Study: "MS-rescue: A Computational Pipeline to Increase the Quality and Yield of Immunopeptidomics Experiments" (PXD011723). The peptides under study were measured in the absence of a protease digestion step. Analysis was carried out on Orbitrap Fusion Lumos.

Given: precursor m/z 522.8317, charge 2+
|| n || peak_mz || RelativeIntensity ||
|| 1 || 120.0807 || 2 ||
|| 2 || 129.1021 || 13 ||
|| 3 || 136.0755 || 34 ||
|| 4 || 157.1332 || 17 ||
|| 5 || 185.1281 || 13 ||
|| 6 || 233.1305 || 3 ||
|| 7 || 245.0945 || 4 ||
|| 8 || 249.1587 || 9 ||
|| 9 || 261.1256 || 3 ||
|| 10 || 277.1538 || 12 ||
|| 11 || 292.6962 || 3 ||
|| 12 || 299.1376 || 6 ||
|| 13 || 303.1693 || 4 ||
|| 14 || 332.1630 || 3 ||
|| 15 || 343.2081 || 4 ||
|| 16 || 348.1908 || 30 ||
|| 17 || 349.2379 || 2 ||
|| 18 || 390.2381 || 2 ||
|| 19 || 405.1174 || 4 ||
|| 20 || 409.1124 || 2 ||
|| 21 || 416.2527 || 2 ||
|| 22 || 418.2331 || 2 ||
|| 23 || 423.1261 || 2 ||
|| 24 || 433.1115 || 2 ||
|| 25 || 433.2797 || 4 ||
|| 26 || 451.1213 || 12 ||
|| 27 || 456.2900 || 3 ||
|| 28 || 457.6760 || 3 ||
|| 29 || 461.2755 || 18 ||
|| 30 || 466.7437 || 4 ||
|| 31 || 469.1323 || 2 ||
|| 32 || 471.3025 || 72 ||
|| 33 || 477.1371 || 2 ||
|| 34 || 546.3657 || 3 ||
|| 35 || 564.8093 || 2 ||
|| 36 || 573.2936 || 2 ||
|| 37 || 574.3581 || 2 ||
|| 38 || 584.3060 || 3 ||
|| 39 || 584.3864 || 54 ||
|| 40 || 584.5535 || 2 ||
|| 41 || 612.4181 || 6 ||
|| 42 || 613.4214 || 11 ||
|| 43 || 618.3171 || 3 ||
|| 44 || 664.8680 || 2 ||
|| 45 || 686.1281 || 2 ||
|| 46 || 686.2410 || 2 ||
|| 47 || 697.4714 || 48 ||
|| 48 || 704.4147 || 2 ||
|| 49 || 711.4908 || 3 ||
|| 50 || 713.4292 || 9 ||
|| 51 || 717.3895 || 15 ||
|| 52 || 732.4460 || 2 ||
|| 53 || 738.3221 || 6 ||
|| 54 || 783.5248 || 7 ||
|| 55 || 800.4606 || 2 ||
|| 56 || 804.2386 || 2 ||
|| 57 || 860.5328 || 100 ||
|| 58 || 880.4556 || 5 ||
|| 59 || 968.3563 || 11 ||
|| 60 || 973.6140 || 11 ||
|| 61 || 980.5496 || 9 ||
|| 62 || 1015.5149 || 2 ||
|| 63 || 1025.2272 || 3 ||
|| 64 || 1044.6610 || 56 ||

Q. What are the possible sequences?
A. ALYLLPARK, 99%

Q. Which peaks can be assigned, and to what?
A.
y1-H2O	129.1021
imm(Y)	136.0755
a2	157.1332
b2	185.1281
internal-LY-CO	249.1587
internal-LY	277.1538
y5++	292.6962
b3	348.1908
y6++	349.2379
internal-LYL	390.2381
a4	433.2797
b4	461.2755
y4	471.3025
a5	546.3657
b5	574.3581
y5	584.3864
y6	697.4714
y7	860.5328
y8	973.6140

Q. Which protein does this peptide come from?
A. Delta(14)-sterol reductase TM7SF2 (TM7SF2, O76062), residues 75 to 83.

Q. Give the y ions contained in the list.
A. y4, y5, y6, y7 and y8.